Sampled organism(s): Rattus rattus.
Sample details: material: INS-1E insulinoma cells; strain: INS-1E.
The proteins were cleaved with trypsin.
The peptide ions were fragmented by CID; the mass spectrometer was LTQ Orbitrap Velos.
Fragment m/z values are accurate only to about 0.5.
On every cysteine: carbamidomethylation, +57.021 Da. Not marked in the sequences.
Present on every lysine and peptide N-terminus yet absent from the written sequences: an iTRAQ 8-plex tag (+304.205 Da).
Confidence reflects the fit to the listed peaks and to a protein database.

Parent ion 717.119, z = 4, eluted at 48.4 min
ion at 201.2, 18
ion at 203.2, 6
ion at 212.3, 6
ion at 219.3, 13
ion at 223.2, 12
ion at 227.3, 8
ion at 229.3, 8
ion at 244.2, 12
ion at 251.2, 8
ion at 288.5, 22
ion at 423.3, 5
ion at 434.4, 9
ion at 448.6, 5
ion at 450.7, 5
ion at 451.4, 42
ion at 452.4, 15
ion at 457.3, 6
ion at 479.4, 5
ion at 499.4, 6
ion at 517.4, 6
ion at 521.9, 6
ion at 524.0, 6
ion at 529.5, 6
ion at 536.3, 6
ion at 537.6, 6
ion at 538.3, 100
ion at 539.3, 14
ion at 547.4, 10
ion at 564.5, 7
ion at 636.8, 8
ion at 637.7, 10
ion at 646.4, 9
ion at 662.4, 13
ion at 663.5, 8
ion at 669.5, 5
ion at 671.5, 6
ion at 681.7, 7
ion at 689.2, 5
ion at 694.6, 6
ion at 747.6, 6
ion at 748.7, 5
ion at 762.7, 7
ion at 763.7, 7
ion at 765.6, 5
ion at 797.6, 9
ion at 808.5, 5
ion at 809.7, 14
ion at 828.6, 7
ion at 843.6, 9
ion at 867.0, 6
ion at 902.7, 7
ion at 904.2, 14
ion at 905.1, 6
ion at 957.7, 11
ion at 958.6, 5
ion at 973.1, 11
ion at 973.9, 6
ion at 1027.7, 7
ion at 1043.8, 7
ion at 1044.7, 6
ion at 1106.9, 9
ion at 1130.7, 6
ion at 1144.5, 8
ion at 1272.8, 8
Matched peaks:
ion	m/z
y1-NH3	434.4
y1	451.4
y2	538.3
y2 M+1	539.3
y3	637.7
y4	694.6
y12 2+	797.6
y5	809.7
b4	843.6
b13 2+	904.2
b5	957.7
b5 M+1	958.6
a7	1130.7
b8	1272.8
Candidate: M(+15.99)YDLNSNNPNPIISYDGVSK [99%]
Elemental formula: C111[13C]14H197N31[15N]2O41S
Theoretical neutral mass: 2864.4476 Da
Backbone bonds with an ion: 9 of 19
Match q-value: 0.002
Order not fixed by the main ion series: M1-L4, S6-N8, P9-I13, S14-Y15